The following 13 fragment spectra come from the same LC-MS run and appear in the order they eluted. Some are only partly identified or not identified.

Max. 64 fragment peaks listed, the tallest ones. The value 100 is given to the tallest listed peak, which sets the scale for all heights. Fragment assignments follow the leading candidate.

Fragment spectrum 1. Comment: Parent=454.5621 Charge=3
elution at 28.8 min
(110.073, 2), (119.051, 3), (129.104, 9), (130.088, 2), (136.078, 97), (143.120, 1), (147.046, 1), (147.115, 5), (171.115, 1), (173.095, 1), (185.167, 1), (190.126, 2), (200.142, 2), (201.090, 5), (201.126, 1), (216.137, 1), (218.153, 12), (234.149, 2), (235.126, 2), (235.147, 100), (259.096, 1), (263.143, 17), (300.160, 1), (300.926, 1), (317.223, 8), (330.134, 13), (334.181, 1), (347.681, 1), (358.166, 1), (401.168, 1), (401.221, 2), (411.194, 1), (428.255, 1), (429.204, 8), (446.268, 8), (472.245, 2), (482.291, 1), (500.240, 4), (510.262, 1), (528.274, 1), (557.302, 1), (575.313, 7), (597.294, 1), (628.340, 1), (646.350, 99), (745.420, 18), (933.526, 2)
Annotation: 147.115 y1 | 234.149 y2 | 510.262 y4 | 597.294 y5 | 130.088 y1-17 | 216.137 y2-18 | 173.095 y3-18^2+ | 411.194 y8-17^2+ | 110.073 Imm-H
Putative IDs:
1. NTLHGGSPSFESK as its M+1 isotope | 65%

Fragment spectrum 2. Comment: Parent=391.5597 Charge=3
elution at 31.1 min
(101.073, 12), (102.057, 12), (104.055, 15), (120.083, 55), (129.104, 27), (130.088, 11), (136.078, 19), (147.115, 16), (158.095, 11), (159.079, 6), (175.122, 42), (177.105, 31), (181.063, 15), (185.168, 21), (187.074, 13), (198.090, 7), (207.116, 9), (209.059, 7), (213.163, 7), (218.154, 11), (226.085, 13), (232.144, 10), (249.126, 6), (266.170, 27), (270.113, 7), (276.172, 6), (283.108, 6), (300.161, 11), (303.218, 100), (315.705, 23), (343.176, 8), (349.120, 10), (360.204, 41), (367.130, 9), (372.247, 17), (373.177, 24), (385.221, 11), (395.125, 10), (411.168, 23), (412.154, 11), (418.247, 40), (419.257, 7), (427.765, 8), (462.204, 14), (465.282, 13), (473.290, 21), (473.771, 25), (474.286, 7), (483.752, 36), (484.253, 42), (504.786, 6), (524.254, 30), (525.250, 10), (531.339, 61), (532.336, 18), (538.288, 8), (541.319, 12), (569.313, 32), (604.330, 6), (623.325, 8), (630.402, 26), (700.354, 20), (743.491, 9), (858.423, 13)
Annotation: 175.122 y1 | 303.218 y2 | 418.247 y3 | 266.170 y4^2+ | 630.402 y5 | 315.705 y5^2+ | 743.491 y6 | 372.247 y6^2+ | 465.282 y8^2+ | 158.095 y1-17 | 427.765 y7-18^2+ | 226.085 b2-17 | 283.108 b3-17 | 411.168 b4-18 | 412.154 b4-17 | 524.254 b5-18 | 623.325 b6-18 | 101.073 a1 | 385.221 precursor-18^3+ | 300.161 internal GEL | 102.057 Imm-E
Putative IDs:
1. QNGELVLDKR as its M+1 isotope | 99%
Formula: C49H86N16O17
Calculated monoisotopic mass: 1170.6357 Da
Backbone bonds with an ion: 7 of 9
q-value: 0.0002

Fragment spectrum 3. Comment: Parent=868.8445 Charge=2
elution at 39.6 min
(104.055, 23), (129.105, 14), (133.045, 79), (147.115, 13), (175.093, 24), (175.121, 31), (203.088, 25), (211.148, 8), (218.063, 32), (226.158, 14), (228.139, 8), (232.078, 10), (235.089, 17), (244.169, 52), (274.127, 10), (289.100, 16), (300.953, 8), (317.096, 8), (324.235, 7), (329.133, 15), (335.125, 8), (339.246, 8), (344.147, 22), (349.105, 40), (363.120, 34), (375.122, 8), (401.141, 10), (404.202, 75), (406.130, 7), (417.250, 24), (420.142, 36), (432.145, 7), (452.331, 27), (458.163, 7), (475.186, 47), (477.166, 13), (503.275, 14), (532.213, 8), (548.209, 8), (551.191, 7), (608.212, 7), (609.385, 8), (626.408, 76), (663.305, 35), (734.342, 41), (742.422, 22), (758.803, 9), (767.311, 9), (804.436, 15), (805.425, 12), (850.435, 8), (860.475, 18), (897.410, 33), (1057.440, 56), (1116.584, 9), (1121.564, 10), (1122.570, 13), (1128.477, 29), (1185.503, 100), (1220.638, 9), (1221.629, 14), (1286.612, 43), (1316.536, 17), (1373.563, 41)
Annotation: 147.115 y1 | 244.169 y2 | 404.202 y3 | 503.275 y4 | 663.305 y5 | 734.342 y6 | 897.410 y7 | 1057.440 y8 | 1128.477 y9 | 1185.503 y10 | 1316.536 y11 | 1373.563 y12 | 203.088 b2 | 363.120 b3 | 420.142 b4 | 608.212 b6 | 129.105 y1-18 | 226.158 y2-18 | 175.093 a2 | 335.125 a3 | 218.063 internal C(cam)G | 232.078 internal AC(cam) | 289.100 internal AC(cam)G | 349.105 internal C(cam)GM | 406.130 internal C(cam)GMG | 104.055 Imm-M | 133.045 Imm-C(cam)
Putative IDs:
1. MAC(cam)GMGAC(cam)YAC(cam)VC(cam)PK as its M+1 isotope | 99%
Formula: C68H110N20O21S6
Calculated monoisotopic mass: 1734.6479 Da
Backbone bonds with an ion: 13 of 14
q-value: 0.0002

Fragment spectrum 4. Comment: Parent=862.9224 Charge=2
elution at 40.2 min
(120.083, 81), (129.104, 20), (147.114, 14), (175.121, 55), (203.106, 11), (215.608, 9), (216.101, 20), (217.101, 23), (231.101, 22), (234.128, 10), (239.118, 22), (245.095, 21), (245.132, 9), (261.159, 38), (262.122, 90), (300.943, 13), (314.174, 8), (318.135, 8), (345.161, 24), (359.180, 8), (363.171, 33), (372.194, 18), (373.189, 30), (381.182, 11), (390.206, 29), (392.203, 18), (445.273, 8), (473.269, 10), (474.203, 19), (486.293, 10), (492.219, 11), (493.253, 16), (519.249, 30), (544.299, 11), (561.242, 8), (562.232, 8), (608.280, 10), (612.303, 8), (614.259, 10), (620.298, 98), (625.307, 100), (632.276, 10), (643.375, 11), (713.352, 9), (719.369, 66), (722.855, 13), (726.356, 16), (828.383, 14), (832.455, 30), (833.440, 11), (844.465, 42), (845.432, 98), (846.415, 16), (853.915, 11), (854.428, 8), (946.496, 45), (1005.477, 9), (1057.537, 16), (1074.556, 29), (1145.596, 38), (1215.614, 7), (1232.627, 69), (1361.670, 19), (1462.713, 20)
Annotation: 147.114 y1 | 261.159 y2 | 390.206 y3 | 519.249 y4 | 620.298 y5 | 719.369 y6 | 832.455 y7 | 946.496 y8 | 1074.556 y9 | 1145.596 y10 | 1232.627 y11 | 1361.670 y12 | 1462.713 y13 | 262.122 b2 | 363.171 b3 | 492.219 b4 | 1005.477 b9 | 129.104 y1-18 | 372.194 y3-18 | 1057.537 y9-17 | 722.855 y13-18^2+ | 245.095 b2-17 | 345.161 b3-18 | 474.203 b4-18 | 561.242 b5-18 | 632.276 b6-18 | 234.128 a2 | 853.915 precursor-17^2+ | 203.106 internal TE-28 | 216.101 internal NT | 231.101 internal TE | 318.135 internal TES | 120.083 Imm-F
Putative IDs:
1. FNTESAQNIVTEENK as its M+1 isotope | 99%
Formula: C72H114N20O29
Calculated monoisotopic mass: 1722.8061 Da
Backbone bonds with an ion: 13 of 14
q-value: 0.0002

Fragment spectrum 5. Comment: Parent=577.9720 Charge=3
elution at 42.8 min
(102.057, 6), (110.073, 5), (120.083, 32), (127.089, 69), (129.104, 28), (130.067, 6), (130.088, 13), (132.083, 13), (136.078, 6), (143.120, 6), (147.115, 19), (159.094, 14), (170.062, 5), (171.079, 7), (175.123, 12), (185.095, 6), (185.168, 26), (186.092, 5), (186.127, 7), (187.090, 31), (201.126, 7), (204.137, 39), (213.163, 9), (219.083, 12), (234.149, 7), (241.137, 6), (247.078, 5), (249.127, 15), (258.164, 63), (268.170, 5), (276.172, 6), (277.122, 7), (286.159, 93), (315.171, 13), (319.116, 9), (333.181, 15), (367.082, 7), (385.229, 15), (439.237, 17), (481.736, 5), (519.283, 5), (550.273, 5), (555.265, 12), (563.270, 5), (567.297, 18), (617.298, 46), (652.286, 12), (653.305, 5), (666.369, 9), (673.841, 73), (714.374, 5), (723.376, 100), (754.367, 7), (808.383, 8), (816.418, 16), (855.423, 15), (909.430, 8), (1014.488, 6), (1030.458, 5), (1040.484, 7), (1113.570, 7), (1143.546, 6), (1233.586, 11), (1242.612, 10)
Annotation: 147.115 y1 | 204.137 y2 | 333.181 y3 | 563.270 y5 | 481.736 y8^2+ | 1233.586 y11 | 617.298 y11^2+ | 673.841 y12^2+ | 723.376 y13^2+ | 816.418 y14^2+ | 286.159 b2 | 385.229 b3 | 129.104 y1-18 | 130.088 y1-17 | 186.127 y2-18 | 315.171 y3-18 | 714.374 y13-18^2+ | 258.164 a2 | 185.168 internal VI-28 | 213.163 internal VI | 102.057 Imm-E | 159.094 Imm-W
Putative IDs:
1. VWVIGVDRDQTEEGK as its M+1 isotope | 99%
Formula: C75H119N21O26
Calculated monoisotopic mass: 1729.8635 Da
Backbone bonds with an ion: 9 of 14
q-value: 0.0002

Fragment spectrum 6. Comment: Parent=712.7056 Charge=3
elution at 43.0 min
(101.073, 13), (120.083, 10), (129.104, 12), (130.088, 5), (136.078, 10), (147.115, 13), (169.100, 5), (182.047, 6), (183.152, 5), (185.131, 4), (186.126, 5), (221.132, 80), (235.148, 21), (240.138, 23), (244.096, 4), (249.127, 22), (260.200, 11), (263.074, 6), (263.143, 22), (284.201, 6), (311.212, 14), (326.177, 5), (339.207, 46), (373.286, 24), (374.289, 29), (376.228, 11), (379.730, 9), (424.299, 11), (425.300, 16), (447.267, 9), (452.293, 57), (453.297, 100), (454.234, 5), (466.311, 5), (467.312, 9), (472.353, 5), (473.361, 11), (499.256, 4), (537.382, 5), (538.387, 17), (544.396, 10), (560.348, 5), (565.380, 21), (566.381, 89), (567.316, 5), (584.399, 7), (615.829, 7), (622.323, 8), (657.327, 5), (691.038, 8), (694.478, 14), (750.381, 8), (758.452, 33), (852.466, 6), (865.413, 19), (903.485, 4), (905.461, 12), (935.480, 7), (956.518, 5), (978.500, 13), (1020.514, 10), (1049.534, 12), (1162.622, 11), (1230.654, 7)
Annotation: 147.115 y1 | 260.200 y2 | 560.348 y5 | 758.452 y7 | 379.730 y7^2+ | 1020.514 y9 | 1230.654 y11 | 615.829 y11^2+ | 249.127 b2 | 129.104 y1-18 | 130.088 y1-17 | 956.518 y9-64 | 935.480 y17-17^2+ | 221.132 a2 | 691.038 precursor-64^3+ | 326.177 internal VEP | 499.256 internal PTSNV | 101.073 Imm-Q | 120.083 Imm-F
Putative IDs:
1. TFQDGKVEPIDM(ox)PTSNVLK as its M+1 isotope | 90%
Formula: C93H151N23O32S
Calculated monoisotopic mass: 2134.0616 Da
Backbone bonds with an ion: 7 of 18
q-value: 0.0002

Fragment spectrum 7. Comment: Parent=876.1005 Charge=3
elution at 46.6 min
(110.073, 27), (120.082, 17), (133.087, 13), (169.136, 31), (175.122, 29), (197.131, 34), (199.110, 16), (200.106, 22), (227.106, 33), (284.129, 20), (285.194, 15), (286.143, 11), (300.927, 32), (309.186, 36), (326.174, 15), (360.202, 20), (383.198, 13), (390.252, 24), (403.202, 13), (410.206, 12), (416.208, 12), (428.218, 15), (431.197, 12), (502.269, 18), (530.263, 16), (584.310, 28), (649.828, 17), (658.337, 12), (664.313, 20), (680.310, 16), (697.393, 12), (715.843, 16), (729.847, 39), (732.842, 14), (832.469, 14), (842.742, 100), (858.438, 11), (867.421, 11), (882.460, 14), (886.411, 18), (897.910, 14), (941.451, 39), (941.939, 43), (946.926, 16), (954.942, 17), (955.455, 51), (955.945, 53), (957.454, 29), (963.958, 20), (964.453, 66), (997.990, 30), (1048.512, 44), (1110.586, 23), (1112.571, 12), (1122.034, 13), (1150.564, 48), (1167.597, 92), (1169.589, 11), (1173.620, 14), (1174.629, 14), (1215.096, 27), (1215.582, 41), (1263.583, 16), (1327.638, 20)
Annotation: 175.122 y1 | 390.252 y3 | 886.411 y7 | 957.454 y8 | 1167.597 y10 | 584.310 y10^2+ | 1327.638 y11 | 664.313 y11^2+ | 732.842 y12^2+ | 897.910 y16^2+ | 941.451 y17^2+ | 997.990 y18^2+ | 1048.512 y19^2+ | 1122.034 y20^2+ | 1150.564 y21^2+ | 1215.096 y22^2+ | 1263.583 y23^2+ | 842.742 y23^3+ | 197.131 b2 | 326.174 b3 | 383.198 b4 | 530.263 b5 | 649.828 b13^2+ | 729.847 b14^2+ | 169.136 a2 | 502.269 a5 | 199.110 internal PE-28 | 227.106 internal PE | 284.129 internal PEG | 431.197 internal PEGF | 110.073 Imm-H | 120.082 Imm-F
Putative IDs:
1. VPEGFTISATSAHC(cam)PIASMYDSKR as its M+1 isotope | 99%
Formula: C113H177N31O37S2
Calculated monoisotopic mass: 2624.2363 Da
Backbone bonds with an ion: 15 of 23
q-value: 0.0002

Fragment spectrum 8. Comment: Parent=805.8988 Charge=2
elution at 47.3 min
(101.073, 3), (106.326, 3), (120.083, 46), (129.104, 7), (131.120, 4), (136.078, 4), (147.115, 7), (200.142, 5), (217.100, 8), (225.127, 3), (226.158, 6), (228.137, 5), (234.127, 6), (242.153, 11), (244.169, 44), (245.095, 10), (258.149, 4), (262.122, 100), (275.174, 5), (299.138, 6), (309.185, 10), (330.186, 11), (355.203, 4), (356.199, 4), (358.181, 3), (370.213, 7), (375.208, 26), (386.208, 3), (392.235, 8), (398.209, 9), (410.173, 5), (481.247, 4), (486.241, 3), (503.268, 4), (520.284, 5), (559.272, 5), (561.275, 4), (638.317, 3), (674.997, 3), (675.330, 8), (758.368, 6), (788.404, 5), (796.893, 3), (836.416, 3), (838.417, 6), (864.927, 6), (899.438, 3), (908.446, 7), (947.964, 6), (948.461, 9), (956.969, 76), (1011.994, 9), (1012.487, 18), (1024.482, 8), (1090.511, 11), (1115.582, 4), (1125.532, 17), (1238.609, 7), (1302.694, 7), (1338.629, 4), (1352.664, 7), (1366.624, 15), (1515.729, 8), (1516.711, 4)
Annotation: 147.115 y1 | 244.169 y2 | 520.284 y4 | 559.272 b4 | 1090.511 b9 | 1366.624 b11 | 129.104 y1-18 | 226.158 y2-18 | 355.203 y3-18 | 638.317 b5-18 | 1338.629 a11 | 120.083 Imm-F
Putative IDs:
1. RWSEPATFDFEPK as its M+1 isotope | 70%

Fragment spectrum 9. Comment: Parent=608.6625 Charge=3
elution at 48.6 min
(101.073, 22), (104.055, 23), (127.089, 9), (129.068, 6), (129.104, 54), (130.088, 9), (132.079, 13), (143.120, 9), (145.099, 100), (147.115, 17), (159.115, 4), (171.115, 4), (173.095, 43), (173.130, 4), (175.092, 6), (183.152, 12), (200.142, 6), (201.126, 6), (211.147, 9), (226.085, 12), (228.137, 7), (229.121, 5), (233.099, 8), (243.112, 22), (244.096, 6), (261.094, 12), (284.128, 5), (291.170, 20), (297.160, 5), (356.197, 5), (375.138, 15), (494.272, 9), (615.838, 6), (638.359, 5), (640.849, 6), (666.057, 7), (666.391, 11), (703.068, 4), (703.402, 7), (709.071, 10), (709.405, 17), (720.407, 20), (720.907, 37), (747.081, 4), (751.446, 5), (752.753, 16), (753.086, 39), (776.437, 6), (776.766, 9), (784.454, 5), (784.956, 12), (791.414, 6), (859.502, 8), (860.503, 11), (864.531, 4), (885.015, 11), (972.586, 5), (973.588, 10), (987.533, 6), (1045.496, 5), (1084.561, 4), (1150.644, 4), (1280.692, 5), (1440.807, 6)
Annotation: 147.115 y1 | 638.359 y5 | 751.446 y6 | 864.531 y7 | 1280.692 y11 | 640.849 y11^2+ | 791.414 y14^2+ | 129.068 b2 | 129.104 y1-18 | 130.088 y1-17 | 101.073 a2
Putative IDs:
1. GAIDSVTDAEIIEAYKK as its M+1 isotope | 90%
Formula: C80H131N19O29
Calculated monoisotopic mass: 1821.9360 Da
Backbone bonds with an ion: 7 of 16
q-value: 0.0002

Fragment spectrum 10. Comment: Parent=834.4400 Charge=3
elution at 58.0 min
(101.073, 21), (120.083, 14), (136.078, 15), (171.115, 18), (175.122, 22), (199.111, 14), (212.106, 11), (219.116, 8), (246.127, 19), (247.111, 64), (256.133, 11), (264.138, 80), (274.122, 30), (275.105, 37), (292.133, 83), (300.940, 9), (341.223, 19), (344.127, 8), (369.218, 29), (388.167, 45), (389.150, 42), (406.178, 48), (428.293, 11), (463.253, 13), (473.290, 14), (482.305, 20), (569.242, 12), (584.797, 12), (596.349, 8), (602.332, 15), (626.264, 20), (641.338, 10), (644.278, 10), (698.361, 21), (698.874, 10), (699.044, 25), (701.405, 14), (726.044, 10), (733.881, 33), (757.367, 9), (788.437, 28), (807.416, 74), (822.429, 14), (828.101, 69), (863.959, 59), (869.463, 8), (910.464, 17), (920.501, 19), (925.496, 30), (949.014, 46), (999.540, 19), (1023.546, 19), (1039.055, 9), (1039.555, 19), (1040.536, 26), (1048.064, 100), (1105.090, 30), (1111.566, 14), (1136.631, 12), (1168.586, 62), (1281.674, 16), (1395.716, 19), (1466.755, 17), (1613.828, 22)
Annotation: 175.122 y1 | 473.290 y4 | 602.332 y5 | 701.405 y6 | 788.437 y7 | 925.496 y8 | 463.253 y8^2+ | 1040.536 y9 | 1111.566 y10 | 1168.586 y11 | 584.797 y11^2+ | 1281.674 y12 | 641.338 y12^2+ | 1395.716 y13 | 698.361 y13^2+ | 1466.755 y14 | 733.881 y14^2+ | 1613.828 y15 | 807.416 y15^2+ | 863.959 y16^2+ | 920.501 y17^2+ | 949.014 y18^2+ | 999.540 y19^2+ | 1048.064 y20^2+ | 699.044 y20^3+ | 1105.090 y21^2+ | 292.133 b2 | 406.178 b3 | 1039.055 y20-18^2+ | 1039.555 y20-17^2+ | 274.122 b2-18 | 275.105 b2-17 | 388.167 b3-18 | 389.150 b3-17 | 644.278 b6-17 | 757.367 b7-17 | 869.463 b8-18 | 101.073 a1 | 264.138 a2 | 828.101 precursor-18^3+ | 171.115 internal GL | 199.111 internal PT | 212.106 internal NP | 219.116 internal FA | 256.133 internal PTG | 369.218 internal PTGL | 482.305 internal PTGLI | 120.083 Imm-F | 136.078 Imm-Y
Putative IDs:
1. QYNPTGLIFANLGADHSVENALR as its M+1 isotope | 99%
Formula: C110H170N32O35
Calculated monoisotopic mass: 2499.2506 Da
Backbone bonds with an ion: 19 of 22
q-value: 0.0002

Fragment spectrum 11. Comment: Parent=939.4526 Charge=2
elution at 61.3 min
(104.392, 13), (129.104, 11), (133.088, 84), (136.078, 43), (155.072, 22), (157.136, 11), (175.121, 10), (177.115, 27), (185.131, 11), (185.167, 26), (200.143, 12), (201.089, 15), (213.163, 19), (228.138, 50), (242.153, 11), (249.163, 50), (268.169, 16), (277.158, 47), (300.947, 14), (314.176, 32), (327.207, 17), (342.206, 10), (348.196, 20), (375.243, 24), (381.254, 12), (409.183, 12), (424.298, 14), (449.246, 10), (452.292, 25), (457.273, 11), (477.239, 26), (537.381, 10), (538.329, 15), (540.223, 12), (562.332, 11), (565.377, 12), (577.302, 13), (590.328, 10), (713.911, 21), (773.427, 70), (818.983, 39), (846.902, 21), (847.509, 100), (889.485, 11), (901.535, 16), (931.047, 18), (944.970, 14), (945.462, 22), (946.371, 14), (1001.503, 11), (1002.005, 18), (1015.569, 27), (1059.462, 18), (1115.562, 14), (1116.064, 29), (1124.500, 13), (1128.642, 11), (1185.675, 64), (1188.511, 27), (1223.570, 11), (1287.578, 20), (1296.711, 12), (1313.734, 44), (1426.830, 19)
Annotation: 409.183 y3 | 540.223 y4 | 946.371 y7 | 1059.462 y8 | 1188.511 y9 | 1287.578 y10 | 277.158 b2 | 348.196 b3 | 477.239 b4 | 590.328 b5 | 129.104 y1-18 | 1223.570 y10-64 | 249.163 a2 | 449.246 a4 | 562.332 a5 | 314.176 internal LAE | 342.206 internal ELV | 136.078 Imm-Y
Putative IDs:
1. YLAELVELDQYMM(ox)DK as its M+1 isotope | 95%
Formula: C83H129N17O28S2
Calculated monoisotopic mass: 1875.8634 Da
Backbone bonds with an ion: 9 of 14
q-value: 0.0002

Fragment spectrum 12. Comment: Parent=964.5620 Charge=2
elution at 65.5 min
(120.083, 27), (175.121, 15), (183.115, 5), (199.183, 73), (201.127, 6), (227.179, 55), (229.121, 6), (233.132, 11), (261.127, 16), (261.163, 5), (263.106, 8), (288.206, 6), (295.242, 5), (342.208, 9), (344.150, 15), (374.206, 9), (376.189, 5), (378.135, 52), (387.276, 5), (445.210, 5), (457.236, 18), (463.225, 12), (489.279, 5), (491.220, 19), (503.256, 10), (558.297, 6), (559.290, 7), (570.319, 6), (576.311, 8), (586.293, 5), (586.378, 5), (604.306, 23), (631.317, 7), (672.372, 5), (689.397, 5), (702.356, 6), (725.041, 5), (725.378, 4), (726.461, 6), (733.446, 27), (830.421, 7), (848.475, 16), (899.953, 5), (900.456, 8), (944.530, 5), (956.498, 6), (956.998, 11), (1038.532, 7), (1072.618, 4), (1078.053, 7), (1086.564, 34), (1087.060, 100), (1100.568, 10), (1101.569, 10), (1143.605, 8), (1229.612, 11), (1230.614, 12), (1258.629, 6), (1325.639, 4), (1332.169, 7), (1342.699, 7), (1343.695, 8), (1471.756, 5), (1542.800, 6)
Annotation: 726.461 y8 | 227.179 b2 | 342.208 b3 | 457.236 b4 | 570.319 b5 | 201.127 y2-17 | 199.183 a2 | 344.150 internal LDD | 120.083 Imm-F
Putative IDs:
1. ILDDLTAIQAFPLIGGAAK as its M+1 isotope | 60%

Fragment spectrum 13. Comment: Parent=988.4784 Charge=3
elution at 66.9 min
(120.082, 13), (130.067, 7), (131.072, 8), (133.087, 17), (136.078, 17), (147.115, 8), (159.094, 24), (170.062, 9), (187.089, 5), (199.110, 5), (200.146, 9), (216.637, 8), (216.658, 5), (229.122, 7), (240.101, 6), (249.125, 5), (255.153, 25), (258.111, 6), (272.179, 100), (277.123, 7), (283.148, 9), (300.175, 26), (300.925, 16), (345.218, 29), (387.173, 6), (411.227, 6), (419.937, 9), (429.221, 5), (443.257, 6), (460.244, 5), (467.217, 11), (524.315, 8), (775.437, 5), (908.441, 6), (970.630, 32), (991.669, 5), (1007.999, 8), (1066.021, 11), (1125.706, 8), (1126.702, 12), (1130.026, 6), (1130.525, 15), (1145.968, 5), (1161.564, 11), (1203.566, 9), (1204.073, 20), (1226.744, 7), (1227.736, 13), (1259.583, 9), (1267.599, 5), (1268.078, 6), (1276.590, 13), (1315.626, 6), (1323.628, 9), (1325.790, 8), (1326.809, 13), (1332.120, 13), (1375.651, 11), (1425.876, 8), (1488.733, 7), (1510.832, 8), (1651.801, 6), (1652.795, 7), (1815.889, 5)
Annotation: 147.115 y1 | 345.218 y3 | 460.244 y4 | 1161.564 y10 | 1276.590 y11 | 1375.651 y12 | 1488.733 y13 | 1651.801 y14 | 1007.999 y17^2+ | 1130.026 y19^2+ | 1203.566 y20^2+ | 1267.599 y21^2+ | 1332.120 y22^2+ | 300.175 b2 | 429.221 b3 | 1259.583 y11-17 | 1323.628 y22-17^2+ | 1130.525 b9-18 | 272.179 a2 | 199.110 internal PT | 240.101 internal EQ-18 | 249.125 internal FE-28 | 258.111 internal EQ | 277.123 internal FE | 120.082 Imm-F | 136.078 Imm-Y | 159.094 Imm-W | 1204.073 y20^2+ iso1 | 1652.795 y14 iso1
Putative IDs:
1. WIEQFEDSLYYLVDSGNEWKDPTK as its M+1 isotope | 99%
Formula: C137H192N30O44
Calculated monoisotopic mass: 2961.3709 Da
Backbone bonds with an ion: 13 of 23
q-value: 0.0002

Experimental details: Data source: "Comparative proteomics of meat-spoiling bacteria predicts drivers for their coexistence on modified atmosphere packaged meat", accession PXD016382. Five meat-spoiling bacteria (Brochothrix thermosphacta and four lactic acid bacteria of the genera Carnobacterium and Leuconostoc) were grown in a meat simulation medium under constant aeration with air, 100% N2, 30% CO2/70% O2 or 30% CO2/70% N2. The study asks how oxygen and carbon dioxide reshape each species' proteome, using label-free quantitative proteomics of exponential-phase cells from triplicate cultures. Conditions of this sample: material: bacterial cells; medium: meat simulation medium; time: exponential growth phase. Proteins were digested with trypsin. MS/MS on Q Exactive HF-X, fragmentation by HCD.